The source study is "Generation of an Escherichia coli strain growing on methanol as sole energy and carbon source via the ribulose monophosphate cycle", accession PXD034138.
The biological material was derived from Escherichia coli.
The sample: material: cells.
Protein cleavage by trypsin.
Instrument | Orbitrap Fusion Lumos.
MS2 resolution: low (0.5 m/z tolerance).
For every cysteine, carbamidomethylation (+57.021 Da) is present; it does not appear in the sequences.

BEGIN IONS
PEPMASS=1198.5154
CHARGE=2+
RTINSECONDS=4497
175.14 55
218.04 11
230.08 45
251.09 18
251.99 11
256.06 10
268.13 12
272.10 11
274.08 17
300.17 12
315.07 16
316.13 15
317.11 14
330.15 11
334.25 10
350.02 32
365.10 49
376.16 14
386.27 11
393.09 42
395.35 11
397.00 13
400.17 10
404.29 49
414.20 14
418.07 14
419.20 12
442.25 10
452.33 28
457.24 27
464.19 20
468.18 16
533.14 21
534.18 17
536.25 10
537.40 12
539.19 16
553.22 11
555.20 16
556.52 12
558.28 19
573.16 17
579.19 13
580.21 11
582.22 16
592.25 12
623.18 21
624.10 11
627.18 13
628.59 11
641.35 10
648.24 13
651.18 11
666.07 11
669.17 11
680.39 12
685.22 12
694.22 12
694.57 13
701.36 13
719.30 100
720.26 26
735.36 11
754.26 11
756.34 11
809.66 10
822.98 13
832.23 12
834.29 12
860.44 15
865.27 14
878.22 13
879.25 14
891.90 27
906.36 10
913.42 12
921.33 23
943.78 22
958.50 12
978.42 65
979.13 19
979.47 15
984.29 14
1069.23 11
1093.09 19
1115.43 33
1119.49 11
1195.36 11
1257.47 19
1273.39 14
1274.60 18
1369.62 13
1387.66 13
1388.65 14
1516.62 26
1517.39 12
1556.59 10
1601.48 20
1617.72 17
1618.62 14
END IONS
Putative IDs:
  (+43.01)-ADYADSLTENGTHGSDSVESAAR, 90%
Monoisotopic mass: 2395.0160 Da; Error: +0.1 ppm; Backbone bonds with an ion: 18 of 22; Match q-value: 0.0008; Taxon: Escherichia coli
Assigned peaks:
- y1, 175.14
- b2, 230.08
- y3-17, 300.17
- y3, 317.11
- a3, 365.10
- b3, 393.09
- y4, 404.29
- b4, 464.19
- y5, 533.14
- y11^2, 558.28
- b5, 579.19
- b6-18, 648.24
- b6, 666.07
- y14^2, 694.22
- y7-18, 701.36
- y7, 719.30
- y7 M+1, 720.26
- y8, 834.29
- y9, 921.33
- y10, 978.42
- y11, 1115.43
- y13, 1273.39
- y14, 1387.66
- y14 M+1, 1388.65
- y15, 1516.62
- y16, 1617.72
- y16 M+1, 1618.62